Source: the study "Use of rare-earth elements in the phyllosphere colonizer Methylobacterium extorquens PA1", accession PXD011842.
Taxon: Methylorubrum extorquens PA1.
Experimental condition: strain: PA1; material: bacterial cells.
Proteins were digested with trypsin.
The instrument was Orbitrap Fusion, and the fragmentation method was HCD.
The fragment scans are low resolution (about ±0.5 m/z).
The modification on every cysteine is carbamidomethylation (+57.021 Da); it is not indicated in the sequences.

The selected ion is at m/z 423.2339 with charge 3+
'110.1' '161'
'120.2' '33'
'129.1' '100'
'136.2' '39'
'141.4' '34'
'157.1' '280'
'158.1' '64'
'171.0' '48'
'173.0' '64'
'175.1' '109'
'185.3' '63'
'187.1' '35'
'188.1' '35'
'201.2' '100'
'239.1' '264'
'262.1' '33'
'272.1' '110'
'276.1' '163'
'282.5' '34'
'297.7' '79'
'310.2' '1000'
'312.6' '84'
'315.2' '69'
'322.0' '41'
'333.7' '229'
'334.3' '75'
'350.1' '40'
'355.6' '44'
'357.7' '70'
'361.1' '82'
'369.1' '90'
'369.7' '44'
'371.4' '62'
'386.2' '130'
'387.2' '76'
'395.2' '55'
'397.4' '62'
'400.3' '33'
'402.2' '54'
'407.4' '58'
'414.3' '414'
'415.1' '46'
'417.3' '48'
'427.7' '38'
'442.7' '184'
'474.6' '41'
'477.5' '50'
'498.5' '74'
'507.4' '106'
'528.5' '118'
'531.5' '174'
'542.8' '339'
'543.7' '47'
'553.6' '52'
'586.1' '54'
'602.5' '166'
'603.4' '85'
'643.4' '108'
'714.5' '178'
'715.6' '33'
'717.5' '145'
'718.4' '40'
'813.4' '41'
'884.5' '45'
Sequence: RASVHDAGISVR
Probability correct: 99%
Modifications: none | Chemical formula: C52H90N20O17 | Monoisotopic mass: 1266.6793 Da | Error: +0.5 ppm | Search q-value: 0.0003 | Protein: UPF0260 protein BK022_08850 (BK022_08850, A0A1S1P6X7) | Protein positions: 116-127 | Species: Methylorubrum extorquens | Precursor neutral mass: 1266.680 Da | Order taken from the database: R1-S3, G8-I9, S10-V11
Peak labels: y1 175.1, y3 361.1, y5 531.5, y6 602.5, y7 717.5, y9²⁺ 477.5, b3 315.2, b4 414.3, b5²⁺ 276.1, b6²⁺ 333.7, b7²⁺ 369.1, y1-H2O 157.1, a1 129.1, a4 386.2, imm(H) 110.1, b4 13C 415.1, y6 13C 603.4, y7 13C 718.4